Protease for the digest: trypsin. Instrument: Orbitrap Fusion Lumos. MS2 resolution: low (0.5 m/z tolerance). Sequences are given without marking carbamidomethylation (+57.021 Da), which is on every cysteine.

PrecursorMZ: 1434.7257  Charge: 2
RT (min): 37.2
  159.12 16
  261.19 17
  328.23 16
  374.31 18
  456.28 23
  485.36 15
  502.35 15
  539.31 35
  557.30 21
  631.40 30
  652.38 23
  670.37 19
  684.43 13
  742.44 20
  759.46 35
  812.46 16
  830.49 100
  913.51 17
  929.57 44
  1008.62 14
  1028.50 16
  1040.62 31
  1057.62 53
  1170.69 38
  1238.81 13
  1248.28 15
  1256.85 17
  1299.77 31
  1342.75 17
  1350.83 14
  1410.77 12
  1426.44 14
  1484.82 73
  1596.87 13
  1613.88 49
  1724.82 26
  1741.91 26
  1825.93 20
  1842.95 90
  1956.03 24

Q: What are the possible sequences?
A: GIWPETQTITQEGQEIQVAQEQLGGK (0.99)

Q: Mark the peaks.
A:
159.12,imm. W
261.19,y3
374.31,y4
485.36,y5-17
502.35,y5
631.40,y6
684.43,b6
742.44,y7-17
759.46,y7
812.46,b7
830.49,y8
913.51,b8
929.57,y9
1008.62,b9-18
1040.62,y10-17
1057.62,y10
1170.69,y11
1238.81,b11-17
1256.85,y23^2
1299.77,y12
1410.77,y13-17
1484.82,y14
1596.87,y15-17
1613.88,y15
1724.82,y16-17
1741.91,y16
1825.93,y17-17
1842.95,y17
1956.03,y18

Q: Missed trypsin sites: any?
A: No, none.

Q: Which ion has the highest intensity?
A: The peak at m/z 830.49 belongs to y8, i.e. the last 8 residues (AQEQLGGK), charge 1+.

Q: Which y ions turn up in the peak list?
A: y3, y4, y5, y6, y7, y8, y9, y10, y11, y12, y14, y15, y16, y17, y18 and y23.

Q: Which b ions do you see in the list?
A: b6, b7 and b8.